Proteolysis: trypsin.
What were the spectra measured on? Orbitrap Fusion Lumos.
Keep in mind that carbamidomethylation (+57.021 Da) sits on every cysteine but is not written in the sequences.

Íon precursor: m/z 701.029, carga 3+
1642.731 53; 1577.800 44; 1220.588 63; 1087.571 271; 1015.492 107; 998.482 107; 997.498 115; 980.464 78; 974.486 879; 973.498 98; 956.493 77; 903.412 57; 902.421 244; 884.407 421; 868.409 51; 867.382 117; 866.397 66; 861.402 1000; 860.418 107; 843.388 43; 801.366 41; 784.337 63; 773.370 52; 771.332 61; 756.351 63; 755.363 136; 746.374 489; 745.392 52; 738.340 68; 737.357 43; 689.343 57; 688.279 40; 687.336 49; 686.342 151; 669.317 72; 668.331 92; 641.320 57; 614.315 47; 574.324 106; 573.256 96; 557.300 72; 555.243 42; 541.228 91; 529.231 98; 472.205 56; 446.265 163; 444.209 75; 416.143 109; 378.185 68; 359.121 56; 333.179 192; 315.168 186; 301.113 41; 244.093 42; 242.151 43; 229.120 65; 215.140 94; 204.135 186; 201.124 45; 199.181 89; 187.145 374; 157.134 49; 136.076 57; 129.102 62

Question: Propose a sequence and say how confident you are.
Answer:
* TIEDNLSELILDGNQIEGK | 99%

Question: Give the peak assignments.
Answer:
  129.102 y1-18
  187.145 a2
  201.124 int(LS)
  204.135 y2
  215.140 b2
  229.120 int(LD)
  242.151 int(QI)
  315.168 y3-18
  333.179 y3
  359.121 int(EDN)
  446.265 y4
  472.205 int(IEDN)
  555.243 b5-18
  557.300 y5-17
  573.256 b5
  574.324 y5
  668.331 b6-18
  669.317 b6-17
  686.342 b6
  745.392 y7
  755.363 b7-18
  756.351 b7-17
  773.370 b7
  843.388 y8-17
  860.418 y8
  884.407 b8-18
  902.421 b8
  956.493 y9-17
  973.498 y9
  997.498 b9-18
  998.482 b9-17
  1015.492 b9

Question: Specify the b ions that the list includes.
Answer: b2, b5, b6, b7, b8 and b9.

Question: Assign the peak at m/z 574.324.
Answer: m/z 574.324 represents y5, namely the last 5 residues (QIEGK), charge 1+.